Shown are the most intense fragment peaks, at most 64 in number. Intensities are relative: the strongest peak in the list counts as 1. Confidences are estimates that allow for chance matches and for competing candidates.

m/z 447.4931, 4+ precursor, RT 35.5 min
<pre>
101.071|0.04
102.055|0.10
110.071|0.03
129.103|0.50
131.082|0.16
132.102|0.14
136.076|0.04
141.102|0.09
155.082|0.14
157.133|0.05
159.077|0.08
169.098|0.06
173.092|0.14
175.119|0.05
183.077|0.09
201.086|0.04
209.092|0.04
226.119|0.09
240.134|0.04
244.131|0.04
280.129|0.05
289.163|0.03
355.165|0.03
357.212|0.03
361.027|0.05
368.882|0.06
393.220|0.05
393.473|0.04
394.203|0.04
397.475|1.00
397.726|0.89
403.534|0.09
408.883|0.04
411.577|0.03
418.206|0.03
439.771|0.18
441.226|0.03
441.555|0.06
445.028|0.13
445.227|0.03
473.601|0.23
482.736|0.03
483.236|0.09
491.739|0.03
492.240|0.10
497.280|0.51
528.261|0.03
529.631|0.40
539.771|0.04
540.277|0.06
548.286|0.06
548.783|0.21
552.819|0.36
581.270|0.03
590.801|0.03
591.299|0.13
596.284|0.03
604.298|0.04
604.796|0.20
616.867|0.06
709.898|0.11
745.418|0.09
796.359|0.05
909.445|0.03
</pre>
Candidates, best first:
1. EAPAGEKPEPVRTHLR [0.90]
Chemical formula: C77H127N25O24; Calculated monoisotopic mass: 1785.9486 Da; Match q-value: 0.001
Ion assignments:
  175.119 y1 +R
  439.771 y7++
  552.819 y9++ +PE
  368.882 y9+++
  616.867 y10++ +K
  411.577 y10+++
  709.898 y12++ +GE
  473.601 y12+++
  745.418 y13++ +A
  497.280 y13+++
  529.631 y14+++ +P
  397.475 y14++++
  201.086 b2 +EA
  183.077 b2-H2O
  280.129 b3-H2O
  102.055 a1
  173.092 a2
  226.119 int PAG
  240.134 int APA
  355.165 int PAGE
  110.071 imm H
  397.726 y14++++ 13C

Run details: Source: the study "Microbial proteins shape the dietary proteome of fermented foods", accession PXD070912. The sample: material: tempeh; extract: SDS lysate, S-Trap tryptic peptides. Proteins were digested with trypsin. The spectra come from Orbitrap Exploris 480, and fragmentation was by HCD.